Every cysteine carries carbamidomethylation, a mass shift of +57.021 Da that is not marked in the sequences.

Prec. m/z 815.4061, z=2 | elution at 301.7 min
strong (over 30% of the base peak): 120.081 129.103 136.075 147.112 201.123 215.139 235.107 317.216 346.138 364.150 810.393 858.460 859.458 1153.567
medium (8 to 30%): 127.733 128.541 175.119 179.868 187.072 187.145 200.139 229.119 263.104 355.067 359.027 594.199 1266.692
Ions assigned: y1 147.112, y3 317.216, y7 810.393, y10 1153.567, b2 263.104, b3 364.150, y1-H2O 129.103, b3-H2O 346.138, a2 235.107, internal TL-CO 187.145, internal LS 201.123, internal TL 215.139, immonium F 120.081, immonium Y 136.075
ID: DFTLTELSQYDGIK [0.90]
Modified residues: none | Error: +2.6 ppm | Matched intensity: 56% | From protein: Cytochrome b5 heme-binding domain-containing protein (TRIADDRAFT_56832, B3RWP7) | Location: 54-67 | Precursor neutral mass: 1628.798 Da

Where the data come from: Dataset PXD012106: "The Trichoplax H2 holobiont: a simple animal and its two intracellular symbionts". Sample organism: Trichoplax sp. H2. The sample: material: whole animals. Proteins were digested with trypsin. Peptides were fragmented with HCD and the spectra were recorded on Q Exactive.